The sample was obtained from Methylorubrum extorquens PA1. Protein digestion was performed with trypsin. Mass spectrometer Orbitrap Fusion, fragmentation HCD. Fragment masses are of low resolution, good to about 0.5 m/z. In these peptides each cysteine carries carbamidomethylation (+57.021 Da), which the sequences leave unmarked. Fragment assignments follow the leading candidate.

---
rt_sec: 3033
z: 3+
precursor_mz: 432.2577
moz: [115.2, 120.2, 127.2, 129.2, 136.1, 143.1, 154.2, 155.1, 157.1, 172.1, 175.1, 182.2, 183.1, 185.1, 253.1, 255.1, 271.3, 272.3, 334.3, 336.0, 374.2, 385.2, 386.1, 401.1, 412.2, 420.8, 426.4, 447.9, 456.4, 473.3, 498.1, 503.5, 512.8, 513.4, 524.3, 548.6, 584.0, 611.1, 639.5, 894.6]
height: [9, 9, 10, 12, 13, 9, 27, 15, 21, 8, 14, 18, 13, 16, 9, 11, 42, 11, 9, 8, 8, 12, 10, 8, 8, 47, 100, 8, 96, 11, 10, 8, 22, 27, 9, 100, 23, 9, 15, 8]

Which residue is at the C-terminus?
Arginine, symbol R.

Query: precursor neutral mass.
1293.751 Da, which is the difference m/z − 1.00728 multiplied by 3.

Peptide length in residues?
Its length is 12 residues.

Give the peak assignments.
175.1 = y(1) | 420.8 = y(7)(2+) | 456.4 = y(8)(2+) | 548.6 = y(10)(2+) | 584.0 = y(11)(2+) | 271.3 = b(3) | 639.5 = b(7) | 157.1 = y(1)-H2O | 524.3 = y(4)-NH3 | 894.6 = y(8)-NH3 | 182.2 = b(2)-H2O | 253.1 = b(3)-H2O | 503.5 = b(10)-H2O(2+) | 172.1 = a(2) | 385.2 = y(3) or y(6)(2+) | 426.4 = parent-H2O(3+)

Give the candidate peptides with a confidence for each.
QAALAALDRLPR 99%